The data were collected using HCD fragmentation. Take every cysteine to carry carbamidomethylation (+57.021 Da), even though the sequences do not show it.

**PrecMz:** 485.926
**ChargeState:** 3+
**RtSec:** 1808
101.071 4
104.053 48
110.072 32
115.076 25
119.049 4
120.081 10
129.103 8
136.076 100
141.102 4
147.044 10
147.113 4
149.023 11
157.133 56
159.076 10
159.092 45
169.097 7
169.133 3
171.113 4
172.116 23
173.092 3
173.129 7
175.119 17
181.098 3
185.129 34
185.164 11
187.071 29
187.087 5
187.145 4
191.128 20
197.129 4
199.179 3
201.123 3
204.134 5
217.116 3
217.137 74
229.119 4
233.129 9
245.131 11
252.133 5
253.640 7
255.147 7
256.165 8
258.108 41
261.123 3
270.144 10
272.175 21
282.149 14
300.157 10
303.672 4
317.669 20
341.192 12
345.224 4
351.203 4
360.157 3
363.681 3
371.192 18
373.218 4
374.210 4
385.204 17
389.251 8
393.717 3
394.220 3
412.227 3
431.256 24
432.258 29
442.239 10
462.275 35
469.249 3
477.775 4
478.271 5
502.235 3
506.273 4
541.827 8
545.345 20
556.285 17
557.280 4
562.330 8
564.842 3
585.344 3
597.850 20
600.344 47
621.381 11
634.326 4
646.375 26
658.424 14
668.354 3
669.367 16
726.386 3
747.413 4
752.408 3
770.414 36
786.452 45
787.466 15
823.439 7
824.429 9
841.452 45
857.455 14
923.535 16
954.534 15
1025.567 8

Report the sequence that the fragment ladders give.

The precursor is at m/z 485.926, its charge is 3+, and its neutral mass is 1454.756 Da.

y ions: C-terminus first, starting mass water plus a proton (19.018):
y1 147.113: +128.095 = K
y2 204.134: +57.021 = G
y3 341.192: +137.058 = H
y4 442.239: +101.047 = T
y5 556.285: +114.046 = N
y6 669.367: +113.082 = L/I
y7 770.414: +101.047 = T
y8 841.452: +71.038 = A
y9 954.534: +113.082 = L/I
y10 1025.567: +71.033 = A
The whole peptide (MH+) lies 430.20 above the last y ion, matching a stretch that the mass alone does not identify

The b ladder begins at 1.007 (a proton) and is read from the N-terminus:
b2 245.131: +244.124 = possibly F + P, or L/I + M (order not shown)
b3 360.157: +115.026 = D
b5 502.235: +142.078 = possibly A + A

From b 360.157, y 1025.567 and the neutral mass: 71.05 = A

Reading, N- to C-terminus: (244.124 Da)DAALATLNTHGK (unresolved stretches are given as masses). L stands for leucine or isoleucine, which have the same mass.

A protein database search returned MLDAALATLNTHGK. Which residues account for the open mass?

The gap of 244.124 is ML, calculated 244.125.
Its calculated mass is 1454.755 Da, and the precursor gives 1454.756.

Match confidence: confident, 99%
Fragment ions: 104.05 = immonium M | 110.07 = immonium H | 129.10 = y1-18 | 147.11 = y1 | 204.13 = y2 | 217.14 = a2 | 245.13 = b2 | 256.17 = internal-AAL | 258.11 = internal-DAA | 300.16 = internal-LDA | 341.19 = y3 | 360.16 = b3 | 371.19 = internal-LDAA | 412.23 = y8-18^2+ | 442.24 = y4 | 477.78 = y9^2+ | 502.24 = b5 | 556.29 = y5 | 668.35 = b7-18 | 669.37 = y6 | 752.41 = y7-18 | 770.41 = y7 | 823.44 = y8-18 | 824.43 = y8-17 | 841.45 = y8 | 954.53 = y9 | 1025.57 = y10